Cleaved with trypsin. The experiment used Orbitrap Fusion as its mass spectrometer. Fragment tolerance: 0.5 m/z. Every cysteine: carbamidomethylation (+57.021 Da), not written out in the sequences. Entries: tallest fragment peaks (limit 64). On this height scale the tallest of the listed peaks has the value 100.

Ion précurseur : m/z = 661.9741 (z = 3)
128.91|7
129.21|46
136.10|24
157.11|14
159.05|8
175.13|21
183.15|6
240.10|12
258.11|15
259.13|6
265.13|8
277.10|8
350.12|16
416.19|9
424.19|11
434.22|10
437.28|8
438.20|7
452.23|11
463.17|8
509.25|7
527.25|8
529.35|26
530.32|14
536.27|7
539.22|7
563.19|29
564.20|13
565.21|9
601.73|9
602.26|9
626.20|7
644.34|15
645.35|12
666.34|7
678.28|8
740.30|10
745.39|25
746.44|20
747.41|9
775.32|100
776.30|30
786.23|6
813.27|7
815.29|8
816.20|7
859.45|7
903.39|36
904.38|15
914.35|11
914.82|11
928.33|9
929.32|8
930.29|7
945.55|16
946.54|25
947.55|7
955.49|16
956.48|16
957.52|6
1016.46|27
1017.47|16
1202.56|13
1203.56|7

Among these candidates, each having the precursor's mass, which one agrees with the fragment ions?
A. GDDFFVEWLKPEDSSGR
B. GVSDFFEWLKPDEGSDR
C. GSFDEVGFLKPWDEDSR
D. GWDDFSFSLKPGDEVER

B fits best. b and y ion matches: 4 for A, 16 for B, 5 for C and 4 for D.

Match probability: 99%
Interpreted peaks: 129.21 -> a2; 157.11 -> b2; 159.05 -> immonium W; 175.13 -> y1; 416.19 -> y4-H2O; 434.22 -> y4; 452.23 -> y8(2+); 509.25 -> y9(2+); 563.19 -> y5; 564.20 -> y5 13C; 601.73 -> y10(2+); 666.34 -> y11(2+); 678.28 -> y6; 740.30 -> y12(2+); 775.32 -> y7; 776.30 -> y7 13C; 813.27 -> y13(2+); 903.39 -> y8; 904.38 -> y8 13C; 914.82 -> y15(2+); 1016.46 -> y9; 1017.47 -> y9 13C; 1202.56 -> y10; 1203.56 -> y10 13C